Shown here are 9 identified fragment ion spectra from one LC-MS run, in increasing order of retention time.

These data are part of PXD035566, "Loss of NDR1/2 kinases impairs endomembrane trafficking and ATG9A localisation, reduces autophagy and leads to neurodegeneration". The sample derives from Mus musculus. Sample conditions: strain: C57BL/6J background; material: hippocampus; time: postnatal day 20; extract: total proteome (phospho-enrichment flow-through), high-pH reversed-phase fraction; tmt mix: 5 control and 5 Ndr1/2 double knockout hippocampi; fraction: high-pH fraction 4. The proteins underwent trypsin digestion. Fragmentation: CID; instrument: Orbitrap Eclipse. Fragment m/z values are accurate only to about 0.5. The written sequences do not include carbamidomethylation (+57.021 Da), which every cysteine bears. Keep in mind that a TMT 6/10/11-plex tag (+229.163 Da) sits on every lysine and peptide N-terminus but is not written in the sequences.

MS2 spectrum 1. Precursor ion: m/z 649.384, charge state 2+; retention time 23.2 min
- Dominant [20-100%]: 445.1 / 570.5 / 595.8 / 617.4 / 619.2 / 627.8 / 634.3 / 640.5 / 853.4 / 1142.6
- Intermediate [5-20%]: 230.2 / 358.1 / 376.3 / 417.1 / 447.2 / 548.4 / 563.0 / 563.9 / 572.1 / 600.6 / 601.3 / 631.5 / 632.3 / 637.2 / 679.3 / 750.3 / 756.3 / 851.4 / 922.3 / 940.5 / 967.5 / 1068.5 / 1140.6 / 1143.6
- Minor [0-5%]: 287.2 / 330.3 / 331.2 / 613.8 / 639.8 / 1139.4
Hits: {"GASPHATAK": "secure"}
Marked peaks:
287.2 → b1
330.3 → a2
376.3 → y1
417.1 → a3
445.1 → b3
447.2 → y2
548.4 → y3
601.3 → y4-H2O
619.2 → y4
640.5 → p-H2O^2+
679.3 → b5
750.3 → b6
756.3 → y5
851.4 → b7
853.4 → y6
922.3 → b8
940.5 → y7

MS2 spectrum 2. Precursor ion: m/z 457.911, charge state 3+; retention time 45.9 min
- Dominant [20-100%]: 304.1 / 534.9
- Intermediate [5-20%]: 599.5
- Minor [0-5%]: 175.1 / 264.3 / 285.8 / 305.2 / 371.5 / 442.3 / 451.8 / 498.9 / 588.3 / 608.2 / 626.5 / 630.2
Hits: {"IRSGYFDER": "probable"}
Marked peaks:
175.1 → y1
304.1 → y2
451.8 → p-H2O^3+
534.9 → b7^2+
599.5 → b8^2+

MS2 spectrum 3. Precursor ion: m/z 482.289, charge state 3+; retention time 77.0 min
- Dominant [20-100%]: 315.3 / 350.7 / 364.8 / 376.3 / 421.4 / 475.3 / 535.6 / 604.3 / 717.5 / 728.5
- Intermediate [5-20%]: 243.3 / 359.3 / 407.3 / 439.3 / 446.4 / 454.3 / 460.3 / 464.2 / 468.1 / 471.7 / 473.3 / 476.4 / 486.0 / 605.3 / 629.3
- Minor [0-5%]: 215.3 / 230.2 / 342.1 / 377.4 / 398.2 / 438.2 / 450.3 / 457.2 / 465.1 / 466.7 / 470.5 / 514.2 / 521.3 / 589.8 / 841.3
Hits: {"FHDVLEVK": "secure"}
Marked peaks:
315.3 → b3^2+
359.3 → y4^2+ or y1-NH3
364.8 → b4^2+
376.3 → y1
377.4 → y1 iso1
421.4 → b5^2+
475.3 → y2
476.4 → y2 iso1
486.0 → b6^2+
535.6 → b7^2+
604.3 → y3
605.3 → y3 iso1
629.3 → b3
717.5 → y4
728.5 → b4

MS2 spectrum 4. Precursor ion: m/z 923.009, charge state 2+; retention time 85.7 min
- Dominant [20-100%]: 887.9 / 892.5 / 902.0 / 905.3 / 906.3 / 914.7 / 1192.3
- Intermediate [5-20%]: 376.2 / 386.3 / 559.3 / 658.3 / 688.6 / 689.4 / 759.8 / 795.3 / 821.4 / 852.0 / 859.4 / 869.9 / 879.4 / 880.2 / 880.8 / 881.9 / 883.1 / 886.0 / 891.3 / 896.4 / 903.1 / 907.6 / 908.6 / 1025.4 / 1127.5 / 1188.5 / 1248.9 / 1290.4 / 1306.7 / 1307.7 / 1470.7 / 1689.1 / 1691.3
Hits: {"SIEVYSAYNNVK": "probable"}
Marked peaks:
376.2 → y1
559.3 → b3
658.3 → b4
821.4 → b5

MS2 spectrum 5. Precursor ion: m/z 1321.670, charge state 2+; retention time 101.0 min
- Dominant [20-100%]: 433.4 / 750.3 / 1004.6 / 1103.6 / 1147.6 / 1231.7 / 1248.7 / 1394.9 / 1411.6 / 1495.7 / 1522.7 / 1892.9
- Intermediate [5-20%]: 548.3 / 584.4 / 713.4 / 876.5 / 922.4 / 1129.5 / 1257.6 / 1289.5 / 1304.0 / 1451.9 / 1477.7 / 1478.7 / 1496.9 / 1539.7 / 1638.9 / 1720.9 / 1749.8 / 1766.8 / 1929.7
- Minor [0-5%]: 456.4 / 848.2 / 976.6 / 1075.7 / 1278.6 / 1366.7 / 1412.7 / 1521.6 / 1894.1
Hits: {"ILQEYQVQYTPQGDSDDGK": "secure"}
Marked peaks:
433.4 → y2
456.4 → b2
548.3 → y3
584.4 → b3
713.4 → b4
750.3 → y5
876.5 → b5
922.4 → y7
976.6 → a6
1004.6 → b6
1075.7 → a7
1103.6 → b7
1129.5 → y9-H2O
1147.6 → y9
1231.7 → b8
1248.7 → y10
1366.7 → a9
1394.9 → b9
1411.6 → y11
1412.7 → y11 iso1
1477.7 → b10-H2O
1495.7 → b10
1496.9 → b10 iso1
1521.6 → y12-H2O
1522.7 → y12-NH3
1539.7 → y12
1638.9 → y13
1720.9 → b12
1749.8 → y14-NH3
1766.8 → y14
1892.9 → b14
1929.7 → y15

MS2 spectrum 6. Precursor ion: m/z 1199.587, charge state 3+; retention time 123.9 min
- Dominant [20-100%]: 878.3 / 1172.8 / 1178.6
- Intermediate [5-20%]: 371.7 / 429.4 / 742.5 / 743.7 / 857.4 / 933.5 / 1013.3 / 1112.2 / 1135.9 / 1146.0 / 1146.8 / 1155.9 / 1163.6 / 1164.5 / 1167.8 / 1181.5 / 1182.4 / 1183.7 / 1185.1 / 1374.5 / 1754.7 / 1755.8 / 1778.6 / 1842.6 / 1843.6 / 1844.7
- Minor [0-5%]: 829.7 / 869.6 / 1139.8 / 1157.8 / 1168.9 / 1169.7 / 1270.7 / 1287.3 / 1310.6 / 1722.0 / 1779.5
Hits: {"GM[+15.9949]CEQSYWSPLEEPPYQSPLDDPLRK": "probable"}
Marked peaks:
371.7 → y4^2+
429.4 → y5^2+
742.5 → y4
857.4 → y5
878.3 → y13^2+
933.5 → y14-H2O^2+
1112.2 → y17^2+
1164.5 → b17^2+ or y8-H2O
1182.4 → y8
1287.3 → b8
1374.5 → b9
1754.7 → y13
1755.8 → y13 iso1
1842.6 → b13
1843.6 → b13 iso1

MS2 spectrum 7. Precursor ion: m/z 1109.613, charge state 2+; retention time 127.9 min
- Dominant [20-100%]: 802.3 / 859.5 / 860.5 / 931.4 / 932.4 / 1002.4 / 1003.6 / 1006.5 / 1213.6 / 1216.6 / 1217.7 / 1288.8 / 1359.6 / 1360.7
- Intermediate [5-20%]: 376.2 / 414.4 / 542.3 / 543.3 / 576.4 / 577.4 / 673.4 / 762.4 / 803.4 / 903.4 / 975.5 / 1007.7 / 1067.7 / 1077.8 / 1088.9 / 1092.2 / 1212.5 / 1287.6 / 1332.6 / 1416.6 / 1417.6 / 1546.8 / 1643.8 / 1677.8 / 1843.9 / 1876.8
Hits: {"LAQMEEAPLFPGESIK": "secure"}
Marked peaks:
376.2 → y1
414.4 → b2
542.3 → b3
543.3 → b3 iso1
576.4 → y3
577.4 → y3 iso1
673.4 → b4
762.4 → y5
802.3 → b5
803.4 → b5 iso1
859.5 → y6
860.5 → y6 iso1
903.4 → a6
931.4 → b6
932.4 → b6 iso1
1002.4 → b7
1006.5 → y7
1212.5 → b9
1216.6 → y9
1287.6 → y10
1359.6 → b10
1416.6 → y11

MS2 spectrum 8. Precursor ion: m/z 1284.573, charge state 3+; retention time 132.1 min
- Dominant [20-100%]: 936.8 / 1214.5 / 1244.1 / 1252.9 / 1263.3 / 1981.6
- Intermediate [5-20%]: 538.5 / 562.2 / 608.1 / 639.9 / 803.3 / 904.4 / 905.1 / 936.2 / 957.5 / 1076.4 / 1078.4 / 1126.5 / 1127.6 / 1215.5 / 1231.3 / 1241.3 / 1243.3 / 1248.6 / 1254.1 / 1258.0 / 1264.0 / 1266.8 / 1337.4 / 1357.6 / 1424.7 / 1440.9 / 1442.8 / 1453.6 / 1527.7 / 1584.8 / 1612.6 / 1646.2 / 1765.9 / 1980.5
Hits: {"M[+15.9949]RSEPDDSDPFSFDGPEIMGCTGCQIDWK": "probable"}
Marked peaks:
538.5 → b7^2+
562.2 → y2
639.9 → b9^2+
905.1 → y13-H2O^2+
936.8 → b14^2+
1076.4 → b7
1078.4 → y6
1453.6 → y10
1584.8 → y11

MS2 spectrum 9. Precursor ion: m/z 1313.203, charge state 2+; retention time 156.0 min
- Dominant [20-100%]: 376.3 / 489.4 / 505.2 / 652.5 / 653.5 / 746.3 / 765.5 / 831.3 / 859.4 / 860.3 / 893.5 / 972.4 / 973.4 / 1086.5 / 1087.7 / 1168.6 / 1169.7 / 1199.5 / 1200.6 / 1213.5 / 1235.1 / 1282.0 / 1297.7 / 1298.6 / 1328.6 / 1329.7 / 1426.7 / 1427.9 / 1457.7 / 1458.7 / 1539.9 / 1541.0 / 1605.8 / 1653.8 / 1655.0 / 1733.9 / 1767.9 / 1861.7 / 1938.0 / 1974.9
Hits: {"DCPSGILNLEEFQQLYIK": "secure"}
Marked peaks:
376.3 → y1
489.4 → y2
505.2 → b2
652.5 → y3
653.5 → y3 iso1
746.3 → b5
765.5 → y4
831.3 → a6
859.4 → b6
860.3 → b6 iso1
893.5 → y5
972.4 → b7
973.4 → b7 iso1
1086.5 → b8
1168.6 → y7
1169.7 → y7 iso1
1199.5 → b9
1200.6 → b9 iso1
1297.7 → y8
1328.6 → b10
1426.7 → y9
1457.7 → b11
1539.9 → y10
1541.0 → y10 iso1
1653.8 → y11